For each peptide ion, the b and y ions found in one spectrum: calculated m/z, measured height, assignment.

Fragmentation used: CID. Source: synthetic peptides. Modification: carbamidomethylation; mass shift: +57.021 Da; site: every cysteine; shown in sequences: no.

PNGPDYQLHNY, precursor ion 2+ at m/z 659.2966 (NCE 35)
212.103 , 8.89 <b2>
269.124 , 6.67 <b3>
296.124 , 11.11 <y2>
366.177 , 2.22 <b4>
419.198 , 1.11 <y6 2+>
433.183 , 25.56 <y3>
476.712 , 2.22 <y7 2+>
481.204 , 32.23 <b5>
511.738 , 16.66 <b9 2+>
525.238 , 6.67 <y8 2+>
546.267 , 31.10 <y4>
553.749 , 4.44 <y9 2+>
568.760 , 100.00 <b10 2+>
610.770 , 6.67 <y10 2+>
644.267 , 8.89 <b6>
674.326 , 11.11 <y5>
772.326 , 5.55 <b7>
837.389 , 37.77 <y6>
885.410 , 8.89 <b8>
952.416 , 2.22 <y7>
1022.469 , 17.77 <b9>
1049.469 , 14.44 <y8>
1106.490 , 25.56 <y9>
1136.512 , 1.11 <b10>
1220.533 , 3.33 <y10>

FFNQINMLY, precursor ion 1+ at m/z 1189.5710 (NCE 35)
537.246 , 8.11 <b4>
650.330 , 14.87 <b5>
653.333 , 4.05 <y5>
764.373 , 9.46 <b6>
781.391 , 4.05 <y6>
895.413 , 33.79 <b7>
1008.497 , 100.00 <b8>

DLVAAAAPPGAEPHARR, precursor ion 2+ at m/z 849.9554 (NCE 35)
328.187 , 2.00 <b3>
399.224 , 3.00 <b4>
470.261 , 4.00 <b5>
495.765 , 2.00 <y9 2+>
541.298 , 7.00 <b6>
544.291 , 10.00 <y10 2+>
579.810 , 5.00 <y11 2+>
612.335 , 4.00 <b7>
615.329 , 4.00 <y12 2+>
636.369 , 20.00 <y5>
650.847 , 5.00 <y13 2+>
686.366 , 6.00 <y14 2+>
709.388 , 1.00 <b8>
735.900 , 4.00 <y15 2+>
765.411 , 1.00 <y6>
792.442 , 100.00 <y16 2+>
806.441 , 2.00 <b9>
893.470 , 1.00 <y8>
990.523 , 2.00 <y9>
1063.542 , 2.00 <b12>
1087.576 , 12.00 <y10>
1158.613 , 3.00 <y11>
1229.650 , 1.00 <y12>
1524.792 , 6.00 <b16>

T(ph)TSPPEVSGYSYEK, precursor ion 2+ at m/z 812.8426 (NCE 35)
283.069 , 3.00 <b2>
370.101 , 2.00 <b3>
439.219 , 1.00 <y3>
526.251 , 4.00 <y4>
628.296 , 100.00 <y11 2+>
671.812 , 15.00 <y12 2+>
689.314 , 1.00 <y5>
693.249 , 1.00 <b6>
746.336 , 8.00 <y6>
792.318 , 3.00 <b7>
833.368 , 8.00 <y7>
879.350 , 2.00 <b8>
932.436 , 2.00 <y8>
1099.434 , 1.00 <b10>
1158.531 , 2.00 <y10>
1255.584 , 21.00 <y11>
1342.616 , 2.00 <y12>

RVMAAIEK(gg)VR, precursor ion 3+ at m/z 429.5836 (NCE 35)
175.119 , 9.00 <y1>
229.631 , 26.00 <b4 2+>
258.666 , 5.00 <y3 2+>
265.149 , 3.00 <b5 2+>
274.187 , 24.00 <y2>
321.691 , 6.00 <b6 2+>
323.188 , 12.00 <y4 2+>
379.730 , 30.00 <y5 2+>
386.213 , 8.00 <b7 2+>
387.217 , 4.00 <b3>
415.248 , 31.01 <y6 2+>
450.767 , 1.00 <y7 2+>
458.254 , 100.00 <b4>
507.282 , 7.00 <b8 2+>
516.325 , 37.01 <y3>
529.292 , 87.01 <b5>
556.816 , 3.00 <b9 2+>
565.821 , 4.00 <y9 2+>
642.376 , 34.01 <b6>
645.368 , 50.00 <y4>
758.452 , 4.00 <y5>
771.418 , 6.00 <b7>

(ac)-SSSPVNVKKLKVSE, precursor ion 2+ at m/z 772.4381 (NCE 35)
235.092 , 2.00 <y2>
304.114 , 4.00 <b3>
334.161 , 5.00 <y3>
401.167 , 5.00 <b4>
416.269 , 2.00 <y7 2+>
462.256 , 21.00 <y4>
485.272 , 4.00 <b9 2+>
500.235 , 7.00 <b5>
522.824 , 6.00 <y9 2+>
541.814 , 5.00 <b10 2+>
572.358 , 2.00 <y10 2+>
575.340 , 18.01 <y5>
605.861 , 71.00 <b11 2+>
614.278 , 5.00 <b6>
620.885 , 48.00 <y11 2+>
655.396 , 100.00 <b12 2+>
664.401 , 24.00 <y12 2+>
698.912 , 64.01 <b13 2+>
703.435 , 30.00 <y6>
707.917 , 47.00 <y13 2+>
713.346 , 29.00 <b7>
831.530 , 39.99 <y7>
930.598 , 13.00 <y8>
969.536 , 18.99 <b9>
1044.641 , 17.00 <y9>
1082.620 , 25.00 <b10>
1143.710 , 4.00 <y10>
1210.715 , 9.00 <b11>
1240.762 , 18.01 <y11>
1309.784 , 2.00 <b12>
1327.794 , 1.00 <y12>

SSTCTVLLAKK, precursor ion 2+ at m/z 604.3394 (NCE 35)
275.208 , 11.00 <y2>
276.119 , 3.00 <b3>
346.245 , 18.01 <y3>
436.150 , 2.00 <b4>
459.329 , 26.00 <y4>
517.307 , 100.00 <y9 2+>
531.287 , 3.00 <b10 2+>
537.197 , 2.00 <b5>
560.823 , 22.00 <y10 2+>
572.413 , 40.99 <y5>
636.266 , 3.00 <b6>
671.481 , 24.00 <y6>
749.350 , 5.00 <b7>
772.529 , 39.99 <y7>
862.434 , 5.00 <b8>
932.560 , 36.01 <y8>
933.471 , 26.00 <b9>
1033.607 , 17.00 <y9>
1061.566 , 4.00 <b10>

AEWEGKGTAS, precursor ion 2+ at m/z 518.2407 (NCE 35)
177.087 , 3.00 <y2>
201.087 , 18.01 <b2>
335.156 , 2.00 <y4>
387.166 , 15.00 <b3>
418.201 , 100.00 <y8 2+>
430.201 , 5.00 <b8 2+>
463.251 , 3.00 <y5>
465.719 , 21.00 <b9 2+>
482.722 , 2.00 <y9 2+>
520.273 , 7.00 <y6>
573.230 , 2.00 <b5>
649.315 , 26.00 <y7>
701.325 , 5.00 <b6>
758.347 , 1.00 <b7>
835.394 , 56.01 <y8>
859.394 , 12.00 <b8>
930.432 , 13.00 <b9>

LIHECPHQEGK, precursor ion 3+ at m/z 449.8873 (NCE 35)
204.134 , 6.00 <y2>
227.175 , 5.00 <b2>
348.177 , 1.00 <y6 2+>
364.234 , 5.00 <b3>
428.193 , 2.00 <y7 2+>
444.213 , 2.00 <b7 2+>
461.235 , 2.00 <y4>
492.714 , 5.00 <y8 2+>
493.277 , 4.00 <b4>
508.243 , 1.00 <b8 2+>
561.243 , 100.00 <y9 2+>
572.764 , 18.01 <b9 2+>
601.275 , 4.00 <b10 2+>
617.785 , 4.00 <y10 2+>
695.347 , 3.00 <y6>
855.378 , 2.00 <y7>

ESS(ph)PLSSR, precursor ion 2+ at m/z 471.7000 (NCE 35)
175.119 , 6.00 <y1>
217.082 , 2.00 <b2>
262.151 , 12.00 <y2>
349.183 , 1.00 <y3>
363.663 , 17.00 <y6 2+>
384.080 , 4.00 <b3>
407.179 , 4.00 <y7 2+>
462.267 , 100.00 <y4>
594.217 , 1.00 <b5>
681.249 , 1.00 <b6>
726.318 , 5.00 <y6>
768.281 , 2.00 <b7>
813.350 , 2.00 <y7>

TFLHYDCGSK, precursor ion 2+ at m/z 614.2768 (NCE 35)
234.145 , 5.00 <y2>
249.123 , 32.01 <b2>
291.166 , 3.00 <y3>
362.207 , 8.00 <b3>
433.677 , 64.01 <y7 2+>
451.197 , 66.02 <y4>
490.219 , 75.98 <y8 2+>
499.266 , 29.00 <b4>
563.753 , 14.00 <y9 2+>
566.224 , 27.00 <y5>
662.330 , 17.00 <b5>
729.287 , 100.00 <y6>
777.357 , 49.00 <b6>
866.346 , 87.99 <y7>
937.387 , 3.00 <b7>
979.430 , 36.01 <y8>
994.409 , 3.00 <b8>
1081.441 , 6.00 <b9>

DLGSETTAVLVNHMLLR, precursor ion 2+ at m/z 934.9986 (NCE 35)
288.203 , 2.00 <y2>
373.172 , 1.00 <b4>
401.287 , 6.00 <y3>
502.214 , 2.00 <b5>
532.328 , 10.00 <y4>
583.347 , 1.00 <y10 2+>
603.262 , 3.00 <b6>
633.871 , 3.00 <y11 2+>
669.386 , 21.00 <y5>
684.395 , 12.00 <y12 2+>
704.310 , 4.00 <b7>
748.916 , 9.00 <y13 2+>
775.347 , 12.00 <b8>
783.429 , 64.01 <y6>
791.401 , 1.00 <b15 2+>
792.432 , 5.00 <y14 2+>
820.943 , 26.00 <y15 2+>
874.415 , 17.00 <b9>
877.485 , 43.99 <y16 2+>
882.498 , 58.98 <y7>
987.499 , 10.00 <b10>
995.582 , 100.00 <y8>
1086.568 , 6.00 <b11>
1094.650 , 52.98 <y9>
1165.687 , 32.01 <y10>
1200.611 , 2.00 <b12>
1266.735 , 21.00 <y11>
1337.670 , 7.00 <b13>
1367.783 , 14.00 <y12>
1468.710 , 6.00 <b14>
1496.825 , 4.00 <y13>
1581.794 , 5.00 <b15>
1694.878 , 8.00 <b16>